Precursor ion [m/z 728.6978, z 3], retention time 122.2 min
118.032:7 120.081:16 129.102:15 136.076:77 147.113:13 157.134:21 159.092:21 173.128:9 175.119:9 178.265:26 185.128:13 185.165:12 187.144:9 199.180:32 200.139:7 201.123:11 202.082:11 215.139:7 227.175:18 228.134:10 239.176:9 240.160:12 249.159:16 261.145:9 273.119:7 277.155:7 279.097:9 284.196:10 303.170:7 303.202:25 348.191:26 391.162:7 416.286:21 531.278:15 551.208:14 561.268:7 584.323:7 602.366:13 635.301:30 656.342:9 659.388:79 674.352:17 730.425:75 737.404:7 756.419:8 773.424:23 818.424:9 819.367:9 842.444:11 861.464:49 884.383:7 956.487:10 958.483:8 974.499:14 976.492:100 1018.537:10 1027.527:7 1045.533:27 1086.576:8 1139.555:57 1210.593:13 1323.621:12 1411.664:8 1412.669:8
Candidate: LLGMSTAVSNAYDMAGWLGVK, very high
Modified residues: none | Formula: C97H154N24O29S2 | Theoretical neutral mass: 2183.0755 Da | Precursor error: -1.8 ppm | Explained intensity: 68% | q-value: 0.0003 | From protein: RQC trigger complex helicase SLH1 (SLH1, P53327) | Protein positions: 1299-1319 | Protein's organism: Saccharomyces cerevisiae | Neutral mass: 2183.072 Da
Explained peaks:
- y1, 147.113
- y3, 303.202
- y4, 416.286
- y5, 602.366
- y6, 659.388
- y7, 730.425
- y8, 861.464
- y9, 976.492
- y10, 1139.555
- y11, 1210.593
- y13, 1411.664
- b2, 227.175
- b3, 284.196
- b7, 674.352
- b8, 773.424
- b10, 974.499
- b11, 1045.533
- b13, 1323.621
- y1-H2O, 129.102
- y9-H2O, 958.483
- b7-H2O, 656.342
- b9-H2O, 842.444
- b10-H2O, 956.487
- b11-H2O, 1027.527
- a2, 199.180
- int. SN, 202.082
- int. SNA, 273.119
- int. YD, 279.097
- int. MSTA, 391.162
- immonium Y, 136.076
- immonium W, 159.092
- y13 13C, 1412.669

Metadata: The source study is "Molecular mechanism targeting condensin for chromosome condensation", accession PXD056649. Species sampled: Saccharomyces cerevisiae. The sample: material: recombinant full-length Sgo1 with condensin holo-complex; treatment: BS3 crosslinking; extract: gel band, GluC then trypsin digest. The peptides result from digestion with trypsin. Note that the instrument was Orbitrap Fusion Lumos.